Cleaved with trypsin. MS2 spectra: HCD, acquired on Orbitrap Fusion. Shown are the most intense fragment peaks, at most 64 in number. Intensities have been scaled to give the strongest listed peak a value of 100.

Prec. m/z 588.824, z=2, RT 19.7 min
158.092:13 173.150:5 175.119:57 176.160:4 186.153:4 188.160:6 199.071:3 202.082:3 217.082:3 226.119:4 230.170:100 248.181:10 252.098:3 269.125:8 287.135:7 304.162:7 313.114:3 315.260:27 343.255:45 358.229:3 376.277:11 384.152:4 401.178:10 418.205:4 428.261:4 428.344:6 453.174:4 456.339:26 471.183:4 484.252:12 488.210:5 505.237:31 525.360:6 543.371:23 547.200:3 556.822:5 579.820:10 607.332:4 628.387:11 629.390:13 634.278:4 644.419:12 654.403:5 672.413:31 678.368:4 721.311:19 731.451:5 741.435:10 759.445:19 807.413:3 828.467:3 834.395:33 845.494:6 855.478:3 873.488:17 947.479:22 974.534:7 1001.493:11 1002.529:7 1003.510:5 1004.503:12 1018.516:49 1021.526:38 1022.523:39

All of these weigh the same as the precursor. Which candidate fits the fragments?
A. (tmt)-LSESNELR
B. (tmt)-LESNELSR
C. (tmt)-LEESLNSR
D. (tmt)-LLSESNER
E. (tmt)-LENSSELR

D, namely (tmt)-LLSESNER.

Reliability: confident
Fragment ions: 158.092 is y1-NH3, 175.119 is y1, 199.071 is internal SE-H2O, 202.082 is internal SN, 217.082 is internal SE, 230.170 is intact tag, 287.135 is y2-NH3, 304.162 is y2, 315.260 is a1, 343.255 is b1, 401.178 is y3-NH3, 418.205 is y3, 428.344 is a2, 456.339 is b2, 488.210 is y4-NH3, 505.237 is y4, 525.360 is b3-H2O, 543.371 is b3, 579.820 is parent-H2O++, 634.278 is y5, 644.419 is a4, 654.403 is b4-H2O, 672.413 is b4, 721.311 is y6, 731.451 is a5, 741.435 is b5-H2O, 759.445 is b5, 834.395 is y7, 845.494 is a6, 855.478 is b6-H2O, 873.488 is b6, 974.534 is a7, 1002.529 is b7